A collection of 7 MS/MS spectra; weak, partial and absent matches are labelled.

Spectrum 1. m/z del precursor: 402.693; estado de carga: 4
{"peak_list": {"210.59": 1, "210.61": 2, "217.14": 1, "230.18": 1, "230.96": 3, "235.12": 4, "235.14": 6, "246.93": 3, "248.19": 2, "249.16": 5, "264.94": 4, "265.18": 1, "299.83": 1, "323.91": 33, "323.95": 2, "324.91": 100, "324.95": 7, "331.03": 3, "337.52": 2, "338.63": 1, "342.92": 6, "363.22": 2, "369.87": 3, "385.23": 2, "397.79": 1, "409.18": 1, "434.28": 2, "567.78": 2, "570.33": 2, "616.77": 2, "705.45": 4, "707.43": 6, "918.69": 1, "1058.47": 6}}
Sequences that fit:
1. VYISSPHSS[+79.9663]PAHNK[+4.0251] (0.35)
2. VYISSPHS[+79.9663]SPAHNK[+4.0251] (0.10)
Matched peaks for the first candidate: a2+ = 235.14; y2+ = 265.18; y11-H3PO4++ = 567.78; y5+ = 570.33; y11++ = 616.77; y9+ = 1058.47

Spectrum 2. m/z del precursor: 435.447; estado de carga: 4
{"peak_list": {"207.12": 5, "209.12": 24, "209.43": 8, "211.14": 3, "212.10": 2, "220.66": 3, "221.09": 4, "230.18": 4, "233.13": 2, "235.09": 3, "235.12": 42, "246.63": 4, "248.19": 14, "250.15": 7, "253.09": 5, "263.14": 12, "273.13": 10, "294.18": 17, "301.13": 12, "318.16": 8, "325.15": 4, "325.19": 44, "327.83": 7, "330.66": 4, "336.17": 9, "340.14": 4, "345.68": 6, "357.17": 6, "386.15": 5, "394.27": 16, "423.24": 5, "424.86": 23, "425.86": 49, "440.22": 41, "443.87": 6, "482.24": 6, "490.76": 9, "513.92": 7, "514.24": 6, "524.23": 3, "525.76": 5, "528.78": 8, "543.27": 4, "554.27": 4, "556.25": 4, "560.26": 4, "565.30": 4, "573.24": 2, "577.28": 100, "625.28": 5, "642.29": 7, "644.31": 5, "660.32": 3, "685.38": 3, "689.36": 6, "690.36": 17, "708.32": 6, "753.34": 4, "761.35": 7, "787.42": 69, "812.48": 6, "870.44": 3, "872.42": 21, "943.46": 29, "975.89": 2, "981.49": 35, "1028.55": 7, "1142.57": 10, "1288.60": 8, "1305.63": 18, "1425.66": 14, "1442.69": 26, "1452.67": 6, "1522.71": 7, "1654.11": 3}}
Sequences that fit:
1. TPHYGSQT[+79.9663]PLHDGSR[+6.0201] (0.60)
2. TPHYGS[+79.9663]QTPLHDGSR[+6.0201] (0.40)
From protein: Transcription elongation factor SPT5 (SUPT5H, O00267)
Matched peaks for the first candidate: int. PH-CO = 207.12; int. PL = 211.14; int. YG = 221.09; int. PH = 235.12; int. HD = 253.09; int. HY = 301.13; b3-H2O+ = 318.16; y3+ = 325.19; b3+ = 336.17; y6++ = 345.68; y4+ = 440.22; y10-H3PO4++ = 543.27; b5+ = 556.25; y5+ = 577.28; y6+ = 690.36; b7-H2O+ = 753.34; y7+ = 787.42; y11-H3PO4+ = 1142.57; y12-H3PO4+ = 1305.63; y13-H3PO4+ = 1442.69

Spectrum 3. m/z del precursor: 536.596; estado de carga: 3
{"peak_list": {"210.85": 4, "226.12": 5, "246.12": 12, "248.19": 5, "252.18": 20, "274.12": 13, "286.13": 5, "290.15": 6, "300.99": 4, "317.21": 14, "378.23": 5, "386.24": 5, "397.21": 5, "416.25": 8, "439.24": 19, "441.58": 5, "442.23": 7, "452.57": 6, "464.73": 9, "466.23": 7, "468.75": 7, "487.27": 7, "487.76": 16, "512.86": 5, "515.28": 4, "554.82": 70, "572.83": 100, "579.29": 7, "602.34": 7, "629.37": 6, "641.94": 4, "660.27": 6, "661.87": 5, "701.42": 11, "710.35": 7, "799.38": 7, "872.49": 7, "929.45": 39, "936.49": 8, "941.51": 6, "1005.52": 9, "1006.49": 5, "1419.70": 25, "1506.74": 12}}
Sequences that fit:
1. TSPSK[+4.0251]S[+79.9663]PFLHSGM[+15.9949]K[+4.0251] (0.60)
2. TSPS[+79.9663]K[+4.0251]SPFLHSGM[+15.9949]K[+4.0251] (0.10)
Matched peaks for the first candidate: y5++ = 290.15; y4-CH4SO+ = 378.23; y4+ = 442.23; y8++ = 468.75; y5+ = 579.29; y12++ = 710.35; y8-CH4SO+ = 872.49; y8+ = 936.49; y9-H3PO4+ = 1005.52; y12+ = 1419.70; y13+ = 1506.74

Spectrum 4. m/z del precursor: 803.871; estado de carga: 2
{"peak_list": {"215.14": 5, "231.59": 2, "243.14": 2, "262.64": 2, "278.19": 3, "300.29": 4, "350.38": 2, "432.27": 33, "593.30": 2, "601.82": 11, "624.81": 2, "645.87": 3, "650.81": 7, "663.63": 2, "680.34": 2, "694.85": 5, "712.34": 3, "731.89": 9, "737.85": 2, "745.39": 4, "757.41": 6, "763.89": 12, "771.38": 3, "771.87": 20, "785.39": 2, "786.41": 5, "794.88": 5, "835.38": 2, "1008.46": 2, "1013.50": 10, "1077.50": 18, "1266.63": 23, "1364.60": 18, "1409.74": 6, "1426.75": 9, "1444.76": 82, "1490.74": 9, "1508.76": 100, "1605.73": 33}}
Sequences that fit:
1. LEPM[+15.9949]ETER[+6.0201]S[+79.9663]PGPR[+6.0201] (0.55)
Matched peaks: a2+ = 215.14; b2+ = 243.14; y2+ = 278.19; y4+ = 432.27; precursor-CH4SO++ = 771.87; precursor-H2O++ = 794.88; b8+ = 1008.46; b9-H3PO4+ = 1077.50; y11-H3PO4+ = 1266.63; y11+ = 1364.60

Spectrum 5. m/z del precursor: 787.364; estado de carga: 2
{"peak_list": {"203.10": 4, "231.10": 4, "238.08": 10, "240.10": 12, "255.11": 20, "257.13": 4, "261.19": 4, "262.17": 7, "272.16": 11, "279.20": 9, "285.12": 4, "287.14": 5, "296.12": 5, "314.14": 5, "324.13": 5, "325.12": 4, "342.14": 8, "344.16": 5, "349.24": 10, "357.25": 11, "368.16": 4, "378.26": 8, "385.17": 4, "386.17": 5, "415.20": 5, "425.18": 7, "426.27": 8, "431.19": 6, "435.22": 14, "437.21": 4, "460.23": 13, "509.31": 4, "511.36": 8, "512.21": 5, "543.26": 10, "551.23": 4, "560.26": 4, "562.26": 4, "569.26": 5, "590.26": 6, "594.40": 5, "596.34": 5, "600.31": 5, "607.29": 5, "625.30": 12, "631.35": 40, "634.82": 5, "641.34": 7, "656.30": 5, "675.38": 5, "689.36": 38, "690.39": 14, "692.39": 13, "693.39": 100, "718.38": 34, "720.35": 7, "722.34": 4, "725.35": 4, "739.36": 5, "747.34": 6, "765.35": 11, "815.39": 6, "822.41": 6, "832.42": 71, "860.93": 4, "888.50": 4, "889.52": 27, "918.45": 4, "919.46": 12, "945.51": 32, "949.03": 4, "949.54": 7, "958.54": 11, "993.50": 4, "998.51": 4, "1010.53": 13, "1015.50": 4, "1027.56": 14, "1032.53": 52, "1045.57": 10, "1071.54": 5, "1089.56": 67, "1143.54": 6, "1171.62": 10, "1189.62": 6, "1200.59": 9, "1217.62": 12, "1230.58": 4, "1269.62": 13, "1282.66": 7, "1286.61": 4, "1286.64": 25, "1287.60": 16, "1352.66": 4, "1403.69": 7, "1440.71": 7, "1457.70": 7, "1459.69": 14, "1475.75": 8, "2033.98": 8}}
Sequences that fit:
1. SAQGSSS[+79.9663]PVPSMVQK[+4.0251] (0.80)
2. SAQGSS[+79.9663]SPVPSMVQK[+4.0251] (0.20)
From protein: Nuclear pore complex protein Nup214 (NUP214, P35658)
Matched peaks for the first candidate: int. AQG = 257.13; y2-H2O+ = 261.19; y2-NH3+ = 262.17; y2+ = 279.20; b3+ = 287.14; b4+ = 344.16; y3+ = 378.26; int. VPSM = 415.20; b5+ = 431.19; y4+ = 509.31; int. PSMVQ = 543.26; y5+ = 596.34; y11-NH3++ = 607.29; y6-H2O+ = 675.38; y6+ = 693.39; y8+ = 889.52; y9-H3PO4+ = 958.54; y10-H3PO4+ = 1045.57; y10+ = 1143.54; y12-H3PO4+ = 1189.62; y11+ = 1230.58; y12+ = 1287.60

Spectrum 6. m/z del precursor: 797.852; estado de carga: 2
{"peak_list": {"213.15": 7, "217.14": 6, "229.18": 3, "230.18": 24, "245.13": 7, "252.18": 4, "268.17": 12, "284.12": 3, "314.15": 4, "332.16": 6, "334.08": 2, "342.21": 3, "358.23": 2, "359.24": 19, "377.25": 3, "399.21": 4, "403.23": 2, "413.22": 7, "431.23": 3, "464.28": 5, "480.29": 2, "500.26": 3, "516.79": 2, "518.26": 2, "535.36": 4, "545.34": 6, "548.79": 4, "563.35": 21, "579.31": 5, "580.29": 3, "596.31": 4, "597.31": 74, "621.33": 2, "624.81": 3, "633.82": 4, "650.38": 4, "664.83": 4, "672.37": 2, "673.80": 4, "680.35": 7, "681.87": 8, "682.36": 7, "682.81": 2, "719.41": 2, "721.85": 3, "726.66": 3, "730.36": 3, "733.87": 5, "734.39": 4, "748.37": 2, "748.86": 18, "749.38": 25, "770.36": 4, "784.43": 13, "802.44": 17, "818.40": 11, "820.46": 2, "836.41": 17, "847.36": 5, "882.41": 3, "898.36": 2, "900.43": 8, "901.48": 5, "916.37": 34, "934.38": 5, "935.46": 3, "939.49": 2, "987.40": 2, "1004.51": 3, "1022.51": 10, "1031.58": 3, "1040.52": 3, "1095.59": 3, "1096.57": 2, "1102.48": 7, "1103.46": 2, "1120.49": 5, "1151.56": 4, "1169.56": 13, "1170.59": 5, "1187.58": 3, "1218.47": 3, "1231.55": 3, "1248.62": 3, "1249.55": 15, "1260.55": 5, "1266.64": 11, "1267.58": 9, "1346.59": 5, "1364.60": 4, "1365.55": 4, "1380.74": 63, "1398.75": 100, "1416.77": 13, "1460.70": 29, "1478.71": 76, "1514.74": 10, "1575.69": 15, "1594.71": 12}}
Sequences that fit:
1. K[+4.0251]PFSVSS[+79.9663]T[+79.9663]PTMSR[+6.0201] (0.95)
Calculated mass: 1593.6908 Da
Share of listed intensity explained: 29%
Bonds covered: 9 of 12
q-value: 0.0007
From protein: TATA element modulatory factor (TMF1, P82094)
Matched peaks: b2-NH3+ = 213.15; b2+ = 230.18; y2+ = 268.17; int. PFS-H2O = 314.15; int. PFS = 332.16; b3-H2O+ = 359.24; b3+ = 377.25; y3+ = 399.21; int. PFSV = 431.23; b4+ = 464.28; y4+ = 500.26; a5+ = 535.36; b5-H2O+ = 545.34; b5+ = 563.35; y5-H2O+ = 579.31; y5-NH3+ = 580.29; y5+ = 597.31; b6+ = 650.38; y6-H3PO4+ = 680.35; y12-H3PO4++ = 682.81; b7-H3PO4+ = 719.41; precursor-H3PO4++ = 748.86; y7-H3PO4+ = 847.36; y8-H3PO4+ = 934.38; y10-H3PO4+ = 1120.49; y10+ = 1218.47; y12-H3PO4+ = 1364.60; y11+ = 1365.55; precursor+ = 1594.71

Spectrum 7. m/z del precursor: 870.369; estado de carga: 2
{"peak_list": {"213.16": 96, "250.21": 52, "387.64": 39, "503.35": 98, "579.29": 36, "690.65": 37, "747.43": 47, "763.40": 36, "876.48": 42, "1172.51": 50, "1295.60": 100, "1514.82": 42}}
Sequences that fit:
1. VLS[+79.9663]STS[+79.9663]EEDEPGVVK[+4.0251] (0.25)
2. VLSS[+79.9663]TS[+79.9663]EEDEPGVVK[+4.0251] (0.25)
3. VLSS[+79.9663]T[+79.9663]SEEDEPGVVK[+4.0251] (0.15)
4. VLS[+79.9663]S[+79.9663]TSEEDEPGVVK[+4.0251] (0.10)
Matched peaks for the first candidate: b2+ = 213.16; y2+ = 250.21; y5+ = 503.35; y7+ = 747.43; y8+ = 876.48; y10+ = 1172.51

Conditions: Sampled organism(s): Homo sapiens. Digestion was done with trypsin. Instrument = Q Exactive HF-X. Fragments with a clear isotope pattern were recalculated as singly charged ions.